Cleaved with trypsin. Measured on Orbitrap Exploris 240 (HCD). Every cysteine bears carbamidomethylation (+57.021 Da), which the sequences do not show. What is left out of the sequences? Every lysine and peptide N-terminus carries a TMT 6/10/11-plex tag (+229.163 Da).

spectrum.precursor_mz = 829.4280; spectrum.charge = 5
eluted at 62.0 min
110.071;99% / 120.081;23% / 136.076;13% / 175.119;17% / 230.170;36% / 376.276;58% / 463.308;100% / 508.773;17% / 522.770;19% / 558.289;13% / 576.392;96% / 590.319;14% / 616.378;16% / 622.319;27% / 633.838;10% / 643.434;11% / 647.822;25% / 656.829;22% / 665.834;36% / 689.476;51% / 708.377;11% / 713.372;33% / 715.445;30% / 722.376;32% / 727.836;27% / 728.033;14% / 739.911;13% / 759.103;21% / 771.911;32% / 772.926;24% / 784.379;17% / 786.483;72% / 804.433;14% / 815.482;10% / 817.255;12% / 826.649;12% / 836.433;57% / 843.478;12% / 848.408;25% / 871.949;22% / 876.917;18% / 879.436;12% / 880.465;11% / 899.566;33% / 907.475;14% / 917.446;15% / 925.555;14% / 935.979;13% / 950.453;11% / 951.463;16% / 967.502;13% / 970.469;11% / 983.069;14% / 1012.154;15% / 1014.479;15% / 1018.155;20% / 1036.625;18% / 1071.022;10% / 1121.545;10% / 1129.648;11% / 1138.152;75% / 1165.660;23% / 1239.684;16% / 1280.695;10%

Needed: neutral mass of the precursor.
Neutral mass = 5 × (m/z − 1.00728) = 4142.104 Da.

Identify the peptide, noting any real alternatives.
KESESCDCLQGFQLTHSLGGGTGSGMGTLLISK (99%)

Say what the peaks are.
463.31 → y(2)
110.07 → imm(H)
576.39 → y(3)
786.48 → b(3)-NH3
376.28 → y(1)
689.48 → y(4)
230.17 → tag ion
727.84 → b(8)^2
848.41 → b(10)^2
647.82 → b(7)^2
120.08 → imm(F)
1018.16 → b(25)^3
876.92 → b(11)^2
784.38 → b(9)^2
917.45 → b(21)^3
1014.48 → b(13)^2
879.44 → b(19)^3
950.45 → b(12)^2
1071.02 → b(14)^2
1121.55 → b(15)^2

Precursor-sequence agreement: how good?
Compared with the calculated m/z (829.4284), the error amounts to -0.5 ppm.